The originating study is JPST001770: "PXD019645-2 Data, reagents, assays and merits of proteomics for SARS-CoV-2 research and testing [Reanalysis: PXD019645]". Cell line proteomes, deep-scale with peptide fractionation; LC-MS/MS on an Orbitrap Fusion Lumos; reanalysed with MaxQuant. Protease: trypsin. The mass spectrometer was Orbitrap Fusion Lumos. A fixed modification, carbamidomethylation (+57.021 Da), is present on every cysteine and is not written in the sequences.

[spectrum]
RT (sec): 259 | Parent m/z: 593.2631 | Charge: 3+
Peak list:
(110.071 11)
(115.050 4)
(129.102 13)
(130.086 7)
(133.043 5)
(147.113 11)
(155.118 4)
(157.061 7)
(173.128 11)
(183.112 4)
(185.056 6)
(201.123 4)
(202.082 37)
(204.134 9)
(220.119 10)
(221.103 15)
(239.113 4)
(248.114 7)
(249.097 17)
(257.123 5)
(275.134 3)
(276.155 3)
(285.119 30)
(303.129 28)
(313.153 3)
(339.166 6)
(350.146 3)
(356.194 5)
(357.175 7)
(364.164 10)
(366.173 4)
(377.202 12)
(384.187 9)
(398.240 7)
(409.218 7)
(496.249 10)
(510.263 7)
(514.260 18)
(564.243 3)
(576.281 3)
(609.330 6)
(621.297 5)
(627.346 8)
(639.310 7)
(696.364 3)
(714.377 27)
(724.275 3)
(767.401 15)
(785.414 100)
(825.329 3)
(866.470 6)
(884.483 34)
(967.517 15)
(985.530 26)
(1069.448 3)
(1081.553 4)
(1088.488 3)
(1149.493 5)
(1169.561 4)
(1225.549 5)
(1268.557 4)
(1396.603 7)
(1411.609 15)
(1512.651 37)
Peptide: QHTGERPFTCAECGK (secure)
Mods: only the fixed ones
Elemental formula: C72H112N24O25S2
Monoisotopic mass: 1776.7672 Da
Backbone bonds with an ion: 10 of 14
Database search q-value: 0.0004
Residues whose order the peaks leave open: Q1-H2, G4-E5, P7-F8, A11-E12
Marked peaks: 110.07 is immonium H, 129.10 is y1-H2O, 130.09 is y1-NH3, 133.04 is immonium C(cam), 147.11 is y1, 204.13 is y2, 248.11 is b2-H2O, 249.10 is b2-NH3, 350.15 is b3-NH3, 364.16 is y3, 564.24 is y5, 724.28 is y6, 825.33 is y7, 1069.45 is y9, 1225.55 is y10, 1268.56 is b11-NH3, 1396.60 is b12-H2O, 1411.61 is y12, 1512.65 is y13